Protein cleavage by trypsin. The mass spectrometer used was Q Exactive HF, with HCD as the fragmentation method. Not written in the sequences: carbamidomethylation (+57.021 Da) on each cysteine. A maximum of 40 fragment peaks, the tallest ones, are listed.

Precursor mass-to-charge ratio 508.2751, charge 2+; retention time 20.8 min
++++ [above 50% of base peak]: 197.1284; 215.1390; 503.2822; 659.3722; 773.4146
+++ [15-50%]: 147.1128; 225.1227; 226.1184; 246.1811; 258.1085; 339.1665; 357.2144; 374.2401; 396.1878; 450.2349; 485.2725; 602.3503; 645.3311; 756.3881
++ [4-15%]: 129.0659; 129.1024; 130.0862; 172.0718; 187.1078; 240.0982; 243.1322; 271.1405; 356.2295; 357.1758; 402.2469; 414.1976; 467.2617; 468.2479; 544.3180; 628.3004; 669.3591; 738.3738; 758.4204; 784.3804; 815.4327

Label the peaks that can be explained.
m/z 147.1128: y1
m/z 246.1811: y2
m/z 374.2401: y3
m/z 503.2822: y4
m/z 602.3503: y5
m/z 659.3722: y6
m/z 773.4146: y7
m/z 243.1322: b2
m/z 357.1758: b3
m/z 414.1976: b4
m/z 129.1024: y1-H2O
m/z 130.0862: y1-NH3
m/z 356.2295: y3-H2O
m/z 357.2144: y3-NH3
m/z 485.2725: y4-H2O
m/z 756.3881: y7-NH3
m/z 225.1227: b2-H2O
m/z 339.1665: b3-H2O
m/z 396.1878: b4-H2O
m/z 215.1390: a2
m/z 172.0718: int(NG)
m/z 240.0982: int(EQ-H2O)
m/z 258.1085: int(EQ)
m/z 271.1405: int(NGV)

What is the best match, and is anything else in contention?
ELNGVEQVK, probability 99%

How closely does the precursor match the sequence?
Theory gives m/z 508.2746; the error is then +1.1 ppm.

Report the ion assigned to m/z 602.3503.
The peak at m/z 602.3503 belongs to y5, i.e. the last 5 residues (VEQVK), charge 1+.

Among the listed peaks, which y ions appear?
y1, y2, y3, y4, y5, y6 and y7.